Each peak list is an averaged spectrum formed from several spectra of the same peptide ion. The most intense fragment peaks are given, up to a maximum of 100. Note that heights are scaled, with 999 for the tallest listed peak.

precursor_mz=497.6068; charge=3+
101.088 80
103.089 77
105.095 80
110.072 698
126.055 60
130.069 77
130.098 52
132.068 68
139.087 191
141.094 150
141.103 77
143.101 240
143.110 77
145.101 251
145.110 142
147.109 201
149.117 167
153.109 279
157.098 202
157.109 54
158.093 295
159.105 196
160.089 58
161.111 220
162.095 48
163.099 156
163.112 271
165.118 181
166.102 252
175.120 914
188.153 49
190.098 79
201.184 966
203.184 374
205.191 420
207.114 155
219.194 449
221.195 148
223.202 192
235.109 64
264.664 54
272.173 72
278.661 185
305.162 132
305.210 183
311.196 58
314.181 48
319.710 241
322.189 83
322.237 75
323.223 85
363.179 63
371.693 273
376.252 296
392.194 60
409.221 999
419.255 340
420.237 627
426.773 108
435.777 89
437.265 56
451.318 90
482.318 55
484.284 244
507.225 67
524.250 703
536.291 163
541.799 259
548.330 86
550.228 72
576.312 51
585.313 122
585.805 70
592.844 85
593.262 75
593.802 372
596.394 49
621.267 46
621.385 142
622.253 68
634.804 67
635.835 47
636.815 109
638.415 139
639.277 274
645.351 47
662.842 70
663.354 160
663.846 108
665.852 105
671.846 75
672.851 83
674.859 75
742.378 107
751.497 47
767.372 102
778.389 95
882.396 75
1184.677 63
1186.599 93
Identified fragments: y1-H2O 157.109; y1-NH3 158.093; y1 175.120; y2-NH3 305.162; whole tag 305.210; y2 322.189; y3-NH3 392.194; y3 409.221; b1 420.237; b2^2+ 426.773; b3^2+ 484.284; y4-NH3 507.225; y4 524.250; y6^2+ 536.291; b4^2+ 541.799; b5-H2O^2+ 576.312; b5^2+ 585.313; b5^2+ iso1 585.805; y5-H2O 621.267; y5-NH3 622.253; y5 639.277; internal K(+304.21)N(+0.98)D 663.354
Possible sequences:
  (+304.21)-DK(+304.21)N(+0.98)DSFR (confidence 99%)
Modified residues: an iTRAQ 8-plex tag on the N-terminus, an iTRAQ 8-plex tag on K2 and deamidation on N3 | Molecular formula: C50[13C]14H103N17[15N]2O21 | Bonds covered: 6 of 6 | Protein: Citrate synthase (gltA, P0ABH7) | Residues: 294-300

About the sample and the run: The specimen is from Escherichia coli. Fragmented by HCD.